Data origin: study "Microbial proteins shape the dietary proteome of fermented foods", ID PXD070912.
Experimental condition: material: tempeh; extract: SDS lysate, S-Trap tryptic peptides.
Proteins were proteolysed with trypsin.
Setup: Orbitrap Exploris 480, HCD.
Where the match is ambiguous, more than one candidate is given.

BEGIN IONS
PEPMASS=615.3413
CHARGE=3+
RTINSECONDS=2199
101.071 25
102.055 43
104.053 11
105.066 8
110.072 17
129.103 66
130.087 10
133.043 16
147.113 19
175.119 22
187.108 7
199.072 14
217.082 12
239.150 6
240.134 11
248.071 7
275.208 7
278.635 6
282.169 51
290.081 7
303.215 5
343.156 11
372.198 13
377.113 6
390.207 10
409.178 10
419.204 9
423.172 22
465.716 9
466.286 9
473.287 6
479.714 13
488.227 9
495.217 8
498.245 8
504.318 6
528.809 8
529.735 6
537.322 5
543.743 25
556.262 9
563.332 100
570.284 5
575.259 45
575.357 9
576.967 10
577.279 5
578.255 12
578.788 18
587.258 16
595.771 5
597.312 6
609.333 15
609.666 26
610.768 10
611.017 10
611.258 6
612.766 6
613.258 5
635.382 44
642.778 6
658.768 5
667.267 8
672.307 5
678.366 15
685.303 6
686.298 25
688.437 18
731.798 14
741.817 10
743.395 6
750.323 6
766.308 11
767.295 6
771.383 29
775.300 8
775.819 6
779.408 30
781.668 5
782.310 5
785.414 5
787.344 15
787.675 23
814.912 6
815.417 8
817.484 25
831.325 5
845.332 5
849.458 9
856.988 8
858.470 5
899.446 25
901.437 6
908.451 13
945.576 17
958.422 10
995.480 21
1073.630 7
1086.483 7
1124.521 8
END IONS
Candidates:
  MTARDPVQKELATQKK, confident, 99%
Modified residues: none
Theoretical neutral mass: 1842.9986 Da
Matched intensity: 37%
Bonds covered: 11 of 15
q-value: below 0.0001
Residues the ladder does not order: T2-D5, T13-Q14
Marked peaks:
- y1+, 147.113
- y2+, 275.208
- y4+, 504.318
- y5+, 575.357
- y6+, 688.437
- y7+, 817.484
- y8+, 945.576
- y8++, 473.287
- y9+, 1073.630
- y9++, 537.322
- y11++, 635.382
- y15++, 856.988
- b5+, 575.259
- b6+, 672.307
- b7+, 771.383
- b8+, 899.446
- b10++, 578.788
- b14++, 785.414
- b15++, 849.458
- y1-H2O+, 129.103
- y1-NH3+, 130.087
- y9-NH3++, 528.809
- b10-NH3++, 570.284
- p-H2O+++, 609.333
- p-NH3+++, 609.666
- Q immonium, 101.071
- E immonium, 102.055
- M immonium, 104.053